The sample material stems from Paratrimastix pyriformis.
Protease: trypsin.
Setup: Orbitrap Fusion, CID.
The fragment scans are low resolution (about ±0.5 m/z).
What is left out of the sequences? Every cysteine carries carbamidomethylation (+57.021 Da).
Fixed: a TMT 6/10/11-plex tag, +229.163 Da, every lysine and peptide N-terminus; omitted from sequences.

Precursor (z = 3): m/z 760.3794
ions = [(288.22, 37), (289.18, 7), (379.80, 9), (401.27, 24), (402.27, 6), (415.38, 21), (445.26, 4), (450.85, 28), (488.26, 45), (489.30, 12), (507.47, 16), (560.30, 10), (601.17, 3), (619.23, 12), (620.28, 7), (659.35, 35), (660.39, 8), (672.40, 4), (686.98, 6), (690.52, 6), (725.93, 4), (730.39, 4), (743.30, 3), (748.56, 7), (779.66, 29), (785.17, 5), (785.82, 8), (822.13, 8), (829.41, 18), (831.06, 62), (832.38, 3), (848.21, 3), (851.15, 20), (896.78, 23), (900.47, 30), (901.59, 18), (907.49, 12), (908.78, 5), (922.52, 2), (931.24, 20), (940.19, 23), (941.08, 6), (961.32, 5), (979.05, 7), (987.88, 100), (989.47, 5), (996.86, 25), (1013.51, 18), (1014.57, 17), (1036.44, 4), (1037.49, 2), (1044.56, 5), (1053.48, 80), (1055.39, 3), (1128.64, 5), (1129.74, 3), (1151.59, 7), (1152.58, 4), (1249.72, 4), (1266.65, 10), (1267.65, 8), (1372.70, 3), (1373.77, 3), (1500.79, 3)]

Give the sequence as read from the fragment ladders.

Precursor m/z 760.3794 at 3+ works out to 2278.116 Da neutral mass.

Take water plus a proton (19.018) as the start and read the y series from the C-terminus:
y2 288.22: +269.20 = a mass that would fit L/I + R
y3 401.27: +113.05 = L/I
y4 488.26: +86.99 = S
y5 619.23: +130.97 = M
y7 907.49: +288.26 = a mass that would fit C(+57.02) + Q
y8 1036.44: +128.95 = E
y9 1151.59: +115.15 = D
y10 1266.65: +115.06 = D
Whole peptide (MH+) minus the last y ion: 1012.47 = a gap, not read here

b-ion series, N-terminus onward, starting at 1.007 (a proton):
b2 445.26: +444.25 = a mass that would fit N + T, or Q + S, after taking off the terminal +229.16
b3 560.30: +115.04 = D
b4 659.35: +99.05 = V
b6 829.41: +170.06 = a mass that would fit A + V, or G + L/I
b7 900.47: +71.06 = A
b8 1013.51: +113.04 = L/I
b9 1128.64: +115.13 = D
b11 1372.70: +244.06 = a mass that would fit D + E, or F + P, or L/I + M, or M(+15.99) + P
b12 1500.79: +128.09 = Q

From b 1500.79, y 619.23 and the neutral mass: 160.11 = C(+57.02)

Sequence with mass gaps: [444.25 Da]DV[170.06 Da]ALDDEQCMSL[269.20 Da]. Mass does not tell L from I, so L stands for either.

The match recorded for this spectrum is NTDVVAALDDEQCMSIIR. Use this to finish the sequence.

- [+229.1629]-NT: calculated 444.254, observed 444.25
- VA: calculated 170.106, observed 170.06
- IR: calculated 269.185, observed 269.20
Total: 2278.114 Da calculated, 2278.116 Da from the precursor.

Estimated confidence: near certain, 99%
Marked peaks: {"288.22": "y2+", "401.27": "y3+", "488.26": "y4+", "619.23": "y5+", "907.49": "y7+", "1036.44": "y8+", "1151.59": "y9+", "1266.65": "y10+", "690.52": "y11++", "725.93": "y12++", "445.26": "b2+", "560.30": "b3+", "659.35": "b4+", "379.80": "b5++", "829.41": "b6+", "415.38": "b6++", "900.47": "b7+", "450.85": "b7++", "1013.51": "b8+", "507.47": "b8++", "1128.64": "b9+", "1372.70": "b11+", "686.98": "b11++", "1500.79": "b12+", "831.06": "b13++", "896.78": "b14++", "940.19": "b15++", "996.86": "b16++", "1053.48": "b17++", "730.39": "a5+", "402.27": "y3+ 13C", "489.30": "y4+ 13C", "660.39": "b4+ 13C", "901.59": "b7+ 13C", "1037.49": "y8+ 13C", "1129.74": "b9+ 13C", "1152.58": "y9+ 13C", "1267.65": "y10+ 13C", "1373.77": "b11+ 13C"}